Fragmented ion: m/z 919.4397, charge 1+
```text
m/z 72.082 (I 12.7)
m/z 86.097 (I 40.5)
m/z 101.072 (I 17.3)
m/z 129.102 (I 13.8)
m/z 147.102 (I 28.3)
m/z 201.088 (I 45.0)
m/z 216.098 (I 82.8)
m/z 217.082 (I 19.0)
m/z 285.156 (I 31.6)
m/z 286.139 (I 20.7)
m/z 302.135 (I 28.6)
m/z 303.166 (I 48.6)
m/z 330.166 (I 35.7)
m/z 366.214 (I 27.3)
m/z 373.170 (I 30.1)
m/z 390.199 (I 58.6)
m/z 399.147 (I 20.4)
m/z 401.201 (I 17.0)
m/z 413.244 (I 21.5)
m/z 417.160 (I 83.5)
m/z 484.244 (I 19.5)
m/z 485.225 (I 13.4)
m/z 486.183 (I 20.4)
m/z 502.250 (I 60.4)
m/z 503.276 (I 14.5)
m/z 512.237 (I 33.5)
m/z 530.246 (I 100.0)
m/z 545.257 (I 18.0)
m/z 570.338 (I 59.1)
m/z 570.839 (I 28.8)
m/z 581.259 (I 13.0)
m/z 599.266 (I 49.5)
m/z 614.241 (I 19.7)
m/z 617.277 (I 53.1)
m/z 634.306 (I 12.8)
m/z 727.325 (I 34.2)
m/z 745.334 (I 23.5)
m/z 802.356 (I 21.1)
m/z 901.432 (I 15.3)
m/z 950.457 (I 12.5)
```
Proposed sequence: AETDLSQGV
Confidence: confident
Not ruled out: -
Modified residues: none | Formula: C37H62N10O17 | Theoretical neutral mass: 918.4294 Da | Precursor mass error: +3.2 ppm | Explained intensity: 72% | Backbone bonds with an ion: 7 of 8 | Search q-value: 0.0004 | Source protein: Extended synaptotagmin-1 (ESYT1, Q9BSJ8) | Location: 1081-1089 | Organism: Homo sapiens | Observed mass: 918.432 Da | Order taken from the database: A1-E2
Assignments: 72.08: immonium V; 86.10: immonium L/I; 101.07: immonium Q; 201.09: b2; 216.10: internal-SQ; 217.08: internal-TD; 285.16: y3-H2O; 302.14: b3; 303.17: y3; 330.17: internal-TDL; 373.17: y4-NH3; 390.20: y4; 399.15: b4-H2O; 417.16: b4; 502.25: a5; 512.24: b5-H2O; 530.25: b5; 599.27: b6-H2O; 617.28: b6; 727.33: b7-H2O; 745.33: b7; 802.36: b8; 901.43: prec-H2O

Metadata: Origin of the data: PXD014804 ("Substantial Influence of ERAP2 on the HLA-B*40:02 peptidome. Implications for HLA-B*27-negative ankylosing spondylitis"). The sample originates from Homo sapiens. Experimental condition: strain: HMy2.C1R transfected with HLA-B*40:02; material: B lymphoblastoid cells; extract: HLA class I-bound peptides (W6/32 immunoaffinity, acid elution). The experiment did not involve protease digestion of the sample. Data were collected with HCD fragmentation on Q Exactive.